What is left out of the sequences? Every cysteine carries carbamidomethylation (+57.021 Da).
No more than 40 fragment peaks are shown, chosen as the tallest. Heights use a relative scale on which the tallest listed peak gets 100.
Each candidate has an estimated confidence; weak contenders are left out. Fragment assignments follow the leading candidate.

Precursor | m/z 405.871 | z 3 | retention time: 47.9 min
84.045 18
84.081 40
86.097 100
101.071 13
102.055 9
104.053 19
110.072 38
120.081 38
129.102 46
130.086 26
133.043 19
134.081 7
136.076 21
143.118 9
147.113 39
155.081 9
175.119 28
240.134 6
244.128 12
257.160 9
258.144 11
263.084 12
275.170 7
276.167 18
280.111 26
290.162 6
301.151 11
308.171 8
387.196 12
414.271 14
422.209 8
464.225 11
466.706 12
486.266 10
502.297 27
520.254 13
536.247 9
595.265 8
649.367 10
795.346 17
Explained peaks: 147.113 (y1+), 275.170 (y2+), 536.247 (y4+), 795.346 (y6+), 466.706 (y7++), 129.102 (y1-H2O+), 130.086 (y1-NH3+), 257.160 (y2-H2O+), 258.144 (y2-NH3+), 143.118 (a2+), 308.171 (int GIH), 84.045 (imm. Q-NH3), 84.081 (imm. K-NH3), 86.097 (imm. L/I), 101.071 (imm. Q), 110.072 (imm. H), 133.043 (imm. C(cam))
Peptide: LGIHCVTCQK [99%]
Modified residues: only the fixed ones
Calculated monoisotopic mass: 1214.5900 Da
Protein: Serine/threonine-protein kinase BRSK2 (Brsk2, Q69Z98)
Measured neutral mass: 1214.591 Da
Residues whose order the peaks leave open: L1-I3, C5-V6, T7-C8

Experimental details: The sample was prepared from Mus musculus. The sample: material: whole brain lysate immunoprecipitate; treatment: anti-Gαo IP, GDP; dose: 100 µM nucleotide; extract: gel plug in-gel tryptic digest. Digest: trypsin. The instrument in this experiment was Q Exactive Plus.